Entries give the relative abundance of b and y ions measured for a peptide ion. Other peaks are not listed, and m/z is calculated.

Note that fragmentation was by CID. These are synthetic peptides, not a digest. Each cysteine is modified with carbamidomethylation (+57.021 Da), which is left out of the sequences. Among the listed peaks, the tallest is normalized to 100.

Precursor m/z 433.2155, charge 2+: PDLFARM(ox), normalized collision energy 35
mz 768.3709 intens 37 <y6>
mz 700.3777 intens 24 <b6>
mz 653.3439 intens 99 <y5>
mz 544.2766 intens 4 <b5>
mz 540.2599 intens 100 <y4>
mz 473.2395 intens 11 <b4>
mz 393.1915 intens 64 <y3>
mz 384.6891 intens 2 <y6(2+)>
mz 350.6925 intens 10 <b6(2+)>
mz 327.1756 intens 10 <y5(2+)>
mz 326.1711 intens 48 <b3>
mz 322.1544 intens 11 <y2>
mz 270.6336 intens 2 <y4(2+)>
mz 213.0870 intens 91 <b2>
mz 166.0532 intens 17 <y1>

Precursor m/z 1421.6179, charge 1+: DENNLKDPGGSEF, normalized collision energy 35
mz 1306.5909 intens 5 <y12>
mz 1256.5389 intens 8 <b12>
mz 1177.5483 intens 5 <y11>
mz 1127.4963 intens 4 <b11>
mz 1063.5055 intens 3 <y10>
mz 1040.4644 intens 4 <b10>
mz 983.4429 intens 4 <b9>
mz 949.4625 intens 5 <y9>
mz 926.4214 intens 1 <b8>
mz 836.3785 intens 16 <y8>
mz 829.3687 intens 100 <b7>
mz 714.3417 intens 9 <b6>
mz 708.2835 intens 6 <y7>
mz 593.2566 intens 19 <y6>
mz 586.2467 intens 30 <b5>
mz 473.1627 intens 6 <b4>

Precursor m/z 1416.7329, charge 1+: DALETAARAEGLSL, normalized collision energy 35
mz 1301.7059 intens 100 <y13>
mz 1285.6383 intens 7 <b13>
mz 1230.6688 intens 3 <y12>
mz 1198.6062 intens 3 <b12>
mz 1117.5848 intens 2 <y11>
mz 1085.5222 intens 2 <b11>
mz 1028.5007 intens 28 <b10>
mz 988.5422 intens 21 <y10>
mz 899.4581 intens 3 <b9>
mz 887.4945 intens 2 <y9>
mz 828.4210 intens 6 <b8>
mz 816.4574 intens 1 <y8>

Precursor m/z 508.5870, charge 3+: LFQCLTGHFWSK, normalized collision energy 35
mz 862.4206 intens 1 <y7>
mz 761.3729 intens 1 <y6>
mz 705.8348 intens 36 <y11(2+)>
mz 632.3006 intens 100 <y10(2+)>
mz 568.2713 intens 15 <y9(2+)>
mz 567.2925 intens 1 <y4>
mz 488.2560 intens 3 <y8(2+)>
mz 431.7140 intens 4 <y7(2+)>
mz 389.2183 intens 2 <b3>
mz 381.1901 intens 2 <y6(2+)>
mz 261.1598 intens 12 <b2>
mz 234.1448 intens 2 <y2>

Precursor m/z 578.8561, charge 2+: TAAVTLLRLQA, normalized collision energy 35
mz 1055.6571 intens 2 <y10>
mz 984.6201 intens 9 <y9>
mz 939.5986 intens 39 <b9>
mz 913.5829 intens 9 <y8>
mz 826.5145 intens 61 <b8>
mz 814.5145 intens 63 <y7>
mz 713.4669 intens 21 <y6>
mz 670.4134 intens 24 <b7>
mz 600.3828 intens 56 <y5>
mz 557.3293 intens 42 <b6>
mz 534.3322 intens 100 <b10(2+)>
mz 528.3322 intens 12 <y10(2+)>
mz 492.8137 intens 7 <y9(2+)>
mz 487.2987 intens 47 <y4>
mz 470.3029 intens 27 <b9(2+)>
mz 457.2951 intens 4 <y8(2+)>
mz 444.2453 intens 9 <b5>
mz 413.7609 intens 14 <b8(2+)>
mz 407.7609 intens 5 <y7(2+)>
mz 357.2371 intens 1 <y6(2+)>
mz 343.1976 intens 21 <b4>
mz 331.1976 intens 21 <y3>
mz 300.6950 intens 2 <y5(2+)>
mz 244.1292 intens 14 <b3>
mz 218.1135 intens 7 <y2>
mz 173.0921 intens 4 <b2>

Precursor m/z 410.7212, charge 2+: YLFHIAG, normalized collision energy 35
mz 745.4032 intens 5 <b6>
mz 674.3661 intens 8 <b5>
mz 657.3719 intens 8 <y6>
mz 561.2820 intens 4 <b4>
mz 544.2878 intens 100 <y5>
mz 397.2194 intens 4 <y4>
mz 373.2052 intens 49 <b6(2+)>
mz 337.6867 intens 4 <b5(2+)>
mz 329.1896 intens 2 <y6(2+)>
mz 277.1547 intens 40 <b2>
mz 260.1605 intens 2 <y3>
mz 147.0764 intens 3 <y2>

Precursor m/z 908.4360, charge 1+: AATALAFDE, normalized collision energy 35
mz 766.3618 intens 16 <y7>
mz 761.3828 intens 100 <b8>
mz 665.3141 intens 12 <y6>
mz 646.3559 intens 98 <b7>
mz 594.2770 intens 19 <y5>
mz 499.2875 intens 59 <b6>
mz 481.1929 intens 45 <y4>
mz 428.2504 intens 21 <b5>
mz 410.1558 intens 23 <y3>
mz 315.1663 intens 2 <b4>

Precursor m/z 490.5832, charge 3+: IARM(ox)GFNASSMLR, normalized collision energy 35
mz 877.4349 intens 4 <b8>
mz 806.3978 intens 4 <b7>
mz 778.3876 intens 15 <y7>
mz 692.3549 intens 17 <b6>
mz 678.8292 intens 24 <y12(2+)>
mz 664.3447 intens 36 <y6>
mz 648.3154 intens 2 <b12(2+)>
mz 643.3106 intens 33 <y11(2+)>
mz 593.3076 intens 100 <y5>
mz 591.7734 intens 3 <b11(2+)>
mz 565.2601 intens 1 <y10(2+)>
mz 545.2864 intens 2 <b5>
mz 526.2531 intens 5 <b10(2+)>
mz 506.2755 intens 58 <y4>
mz 482.7371 intens 16 <b9(2+)>
mz 463.2317 intens 18 <y8(2+)>
mz 439.2211 intens 39 <b8(2+)>
mz 419.2435 intens 19 <y3>
mz 403.7025 intens 34 <b7(2+)>
mz 389.6974 intens 12 <y7(2+)>
mz 346.6811 intens 12 <b6(2+)>
mz 341.2296 intens 3 <b3>
mz 332.6760 intens 25 <y6(2+)>
mz 297.1574 intens 4 <y5(2+)>
mz 288.2030 intens 10 <y2>
mz 253.6414 intens 2 <y4(2+)>
mz 244.6361 intens 3 <b4(2+)>
mz 185.1284 intens 3 <b2>
mz 175.1190 intens 3 <y1>

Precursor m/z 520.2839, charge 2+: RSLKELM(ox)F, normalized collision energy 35
mz 727.4461 intens 100 <b6>
mz 614.3621 intens 60 <b5>
mz 485.3195 intens 60 <b4>
mz 437.7444 intens 87 <b7(2+)>
mz 426.2057 intens 27 <y3>
mz 364.2267 intens 13 <b6(2+)>
mz 357.2245 intens 20 <b3>
mz 313.1216 intens 47 <y2>
mz 244.1404 intens 13 <b2>
mz 166.0863 intens 7 <y1>

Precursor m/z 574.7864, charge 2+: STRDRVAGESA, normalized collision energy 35
mz 804.3846 intens 26 <y8>
mz 786.4217 intens 12 <b7>
mz 689.3577 intens 84 <y7>
mz 616.3162 intens 4 <b5>
mz 533.2566 intens 10 <y6>
mz 531.2703 intens 10 <y10(2+)>
mz 530.2625 intens 38 <b10(2+)>
mz 486.7465 intens 100 <b9(2+)>
mz 480.7465 intens 4 <y9(2+)>
mz 460.2150 intens 86 <b4>
mz 434.1881 intens 6 <y5>
mz 422.2252 intens 10 <b8(2+)>
mz 393.7145 intens 6 <b7(2+)>
mz 363.1510 intens 16 <y4>
mz 358.1959 intens 4 <b6(2+)>
mz 345.1881 intens 22 <b3>
mz 308.6617 intens 16 <b5(2+)>
mz 306.1296 intens 4 <y3>
mz 177.0870 intens 4 <y2>

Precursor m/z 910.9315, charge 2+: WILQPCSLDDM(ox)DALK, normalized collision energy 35
mz 1674.7502 intens 3 <b14>
mz 1561.6661 intens 2 <b13>
mz 1521.6924 intens 6 <y13>
mz 1408.6083 intens 5 <y12>
mz 1280.5497 intens 100 <y11>
mz 1228.5667 intens 2 <b10>
mz 1183.4969 intens 2 <y10>
mz 1113.5398 intens 3 <b9>
mz 1023.4663 intens 2 <y9>
mz 998.5128 intens 3 <b8>
mz 936.4343 intens 2 <y8>
mz 885.4287 intens 6 <b7>
mz 823.3502 intens 8 <y7>
mz 817.8918 intens 2 <y14(2+)>
mz 798.3967 intens 3 <b6>
mz 761.3498 intens 16 <y13(2+)>
mz 708.3232 intens 5 <y6>
mz 704.8078 intens 5 <y12(2+)>
mz 640.7785 intens 23 <y11(2+)>
mz 593.2963 intens 4 <y5>
mz 541.3133 intens 14 <b4>
mz 446.2609 intens 2 <y4>
mz 413.2547 intens 6 <b3>
mz 300.1707 intens 10 <b2>

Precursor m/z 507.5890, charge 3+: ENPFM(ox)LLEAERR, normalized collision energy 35
mz 639.3372 intens 100 <y10(2+)>
mz 590.8108 intens 13 <y9(2+)>
mz 517.2766 intens 10 <y8(2+)>
mz 443.7589 intens 19 <y7(2+)>
mz 387.2169 intens 10 <y6(2+)>
mz 331.2201 intens 10 <y2>